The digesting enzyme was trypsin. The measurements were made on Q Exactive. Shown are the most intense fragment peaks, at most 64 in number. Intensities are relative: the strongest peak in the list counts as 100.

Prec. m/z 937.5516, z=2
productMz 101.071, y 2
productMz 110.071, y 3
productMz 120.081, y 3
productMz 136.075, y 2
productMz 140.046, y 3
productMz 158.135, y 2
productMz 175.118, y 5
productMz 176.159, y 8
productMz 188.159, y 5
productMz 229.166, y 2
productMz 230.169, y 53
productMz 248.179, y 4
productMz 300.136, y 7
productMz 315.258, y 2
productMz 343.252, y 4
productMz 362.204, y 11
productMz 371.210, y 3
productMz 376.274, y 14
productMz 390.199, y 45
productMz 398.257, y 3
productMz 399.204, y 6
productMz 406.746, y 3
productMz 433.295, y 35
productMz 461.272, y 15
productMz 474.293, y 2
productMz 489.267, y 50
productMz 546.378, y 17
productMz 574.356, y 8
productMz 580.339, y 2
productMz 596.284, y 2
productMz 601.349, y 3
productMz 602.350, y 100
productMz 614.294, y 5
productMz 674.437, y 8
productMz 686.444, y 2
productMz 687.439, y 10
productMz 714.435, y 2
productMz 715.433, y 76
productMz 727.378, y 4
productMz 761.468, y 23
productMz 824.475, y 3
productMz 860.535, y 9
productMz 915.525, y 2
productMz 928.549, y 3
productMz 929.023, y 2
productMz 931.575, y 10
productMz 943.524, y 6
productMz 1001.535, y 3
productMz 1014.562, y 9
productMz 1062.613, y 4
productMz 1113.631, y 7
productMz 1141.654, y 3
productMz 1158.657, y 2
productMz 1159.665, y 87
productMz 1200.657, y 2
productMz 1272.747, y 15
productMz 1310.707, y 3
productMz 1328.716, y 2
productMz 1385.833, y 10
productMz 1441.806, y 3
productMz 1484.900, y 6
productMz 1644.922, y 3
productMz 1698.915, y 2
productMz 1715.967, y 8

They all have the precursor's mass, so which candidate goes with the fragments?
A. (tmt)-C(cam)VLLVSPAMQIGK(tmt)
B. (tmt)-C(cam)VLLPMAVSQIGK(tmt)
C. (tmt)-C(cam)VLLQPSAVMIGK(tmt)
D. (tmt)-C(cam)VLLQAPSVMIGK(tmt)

Answer B: (tmt)-C(cam)VLLPMAVSQIGK(tmt). The counts of b and y ions that match are 16 for A, 23 for B, 14 for C and 14 for D.

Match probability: 99%
Assigned peaks:
m/z 101.07: imm. Q
m/z 230.17: cleaved tag
m/z 300.14: internal PMA
m/z 362.20: a1
m/z 376.27: y1
m/z 390.20: b1
m/z 399.20: internal PMAV
m/z 433.30: y2
m/z 461.27: a2
m/z 489.27: b2
m/z 546.38: y3
m/z 574.36: a3
m/z 580.34: y9^2
m/z 602.35: b3
m/z 614.29: internal PMAVSQ
m/z 674.44: y4
m/z 687.44: a4
m/z 715.43: b4
m/z 761.47: y5
m/z 860.54: y6
m/z 915.53: a6
m/z 928.55: prec-H2O^2
m/z 931.58: y7
m/z 943.52: b6
m/z 1014.56: b7
m/z 1062.61: y8
m/z 1113.63: b8
m/z 1141.65: y9-H2O
m/z 1159.67: y9
m/z 1200.66: b9
m/z 1272.75: y10
m/z 1310.71: b10-H2O
m/z 1328.72: b10
m/z 1385.83: y11
m/z 1441.81: b11
m/z 1484.90: y12